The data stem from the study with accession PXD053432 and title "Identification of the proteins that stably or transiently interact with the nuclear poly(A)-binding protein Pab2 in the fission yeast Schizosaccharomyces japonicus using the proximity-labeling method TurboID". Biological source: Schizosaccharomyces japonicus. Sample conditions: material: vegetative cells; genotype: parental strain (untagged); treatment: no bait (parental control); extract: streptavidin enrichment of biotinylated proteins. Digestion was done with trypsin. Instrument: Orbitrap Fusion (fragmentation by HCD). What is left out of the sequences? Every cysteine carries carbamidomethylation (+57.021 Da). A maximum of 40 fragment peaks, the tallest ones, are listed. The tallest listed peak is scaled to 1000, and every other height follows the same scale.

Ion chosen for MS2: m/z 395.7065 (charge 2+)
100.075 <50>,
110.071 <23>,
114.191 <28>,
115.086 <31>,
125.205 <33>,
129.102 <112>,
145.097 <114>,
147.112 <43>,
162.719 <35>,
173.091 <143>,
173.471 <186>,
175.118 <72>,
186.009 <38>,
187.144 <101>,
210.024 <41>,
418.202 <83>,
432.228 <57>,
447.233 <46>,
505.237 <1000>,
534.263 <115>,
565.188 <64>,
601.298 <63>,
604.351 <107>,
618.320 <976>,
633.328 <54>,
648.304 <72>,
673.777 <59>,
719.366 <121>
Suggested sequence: ATLSNER (99%)
PTMs: none | Elemental formula: C31H55N11O13 | Theoretical neutral mass: 789.3981 Da | Precursor mass error: +0.5 ppm | Cleavages seen: 5 of 6 | Protein match: 60S ribosomal protein L13 (rpl13b, B6JYE7) | Protein positions: 177-183 | Residues whose order the peaks leave open: N5-E6
Marked peaks:
a2: 145.097
b2: 173.091
y1: 175.118
y3: 418.202
y4: 505.237
y5-NH3: 601.298
y5: 618.320
y6: 719.366